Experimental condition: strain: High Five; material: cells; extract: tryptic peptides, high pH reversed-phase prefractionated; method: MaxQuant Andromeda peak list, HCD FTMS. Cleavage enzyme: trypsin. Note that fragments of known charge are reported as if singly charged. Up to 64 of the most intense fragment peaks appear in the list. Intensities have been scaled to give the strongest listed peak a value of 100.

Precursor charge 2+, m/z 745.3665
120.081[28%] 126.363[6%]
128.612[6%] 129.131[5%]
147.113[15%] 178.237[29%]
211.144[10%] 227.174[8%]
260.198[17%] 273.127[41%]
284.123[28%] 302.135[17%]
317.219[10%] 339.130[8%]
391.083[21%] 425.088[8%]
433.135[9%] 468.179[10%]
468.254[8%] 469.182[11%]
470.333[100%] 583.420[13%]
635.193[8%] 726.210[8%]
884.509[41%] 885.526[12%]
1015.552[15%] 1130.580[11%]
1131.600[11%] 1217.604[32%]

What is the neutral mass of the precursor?
That works out to 1488.718 Da: (m/z − 1.00728) × 2.

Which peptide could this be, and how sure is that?
  [Acetyl]-MVSDMGEDLPILK [99%]

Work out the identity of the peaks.
y4 at 470.333 | y8 at 884.509 | b2 at 273.127 | y11 at 1217.604 | int. VSD-H2O at 284.123 | y2 at 260.198 | int. VSD at 302.135 | y9 at 1015.552 | y1 at 147.113 | y5 at 583.420 | y10 at 1130.580 | int. LP at 211.144 | int. IL at 227.174